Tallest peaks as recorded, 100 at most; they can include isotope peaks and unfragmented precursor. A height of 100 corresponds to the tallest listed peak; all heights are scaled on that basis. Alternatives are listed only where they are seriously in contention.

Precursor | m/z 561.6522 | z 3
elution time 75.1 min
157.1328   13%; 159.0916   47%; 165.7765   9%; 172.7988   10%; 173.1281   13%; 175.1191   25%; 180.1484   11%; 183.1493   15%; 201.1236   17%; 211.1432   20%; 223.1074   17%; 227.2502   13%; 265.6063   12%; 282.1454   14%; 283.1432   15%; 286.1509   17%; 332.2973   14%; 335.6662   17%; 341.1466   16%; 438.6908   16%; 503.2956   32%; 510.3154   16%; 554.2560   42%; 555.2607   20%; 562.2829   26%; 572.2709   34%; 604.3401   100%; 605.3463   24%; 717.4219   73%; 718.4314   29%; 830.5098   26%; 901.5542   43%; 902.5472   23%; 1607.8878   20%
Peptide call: QAVSADPLALLTTVQR, probable
Modifications: none | Monoisotopic mass: 1681.9363 Da | Intensity explained: 65% | Protein match: Arylamine N-acetyltransferase, pineal gland isozyme NAT-3 (MMYC01_200839, A0A175WIP1) | Taxon: Madurella mycetomatis | Stretches of unproven order: Q1-D6, P7-L8, T13-Q15
Annotation: 175.12 (y1) | 503.30 (y4) | 604.34 (y5) | 717.42 (y6) | 830.51 (y7) | 901.55 (y8) | 572.27 (b6) | 286.15 (y2-NH3) | 282.15 (b3-NH3) | 554.26 (b6-H2O) | 173.13 (internal TV-CO) | 183.15 (internal PL-CO) | 201.12 (internal TV) | 211.14 (internal PL) | 555.26 (b6-H2O M+1) | 605.35 (y5 M+1) | 718.43 (y6 M+1)

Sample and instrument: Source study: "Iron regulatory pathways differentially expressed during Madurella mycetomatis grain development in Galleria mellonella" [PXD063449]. Taxonomy: Madurella mycetomatis. Experimental condition: strain: MM55; material: mycelia; treatment: iron limitation; time: 7 days; medium: iron-deplete yeast nitrogen base with glucose and glutamine, pH 6.5; extract: SDS lysate, FASP tryptic digest. Cleaved with trypsin. Instrument: Q Exactive (fragmentation by HCD).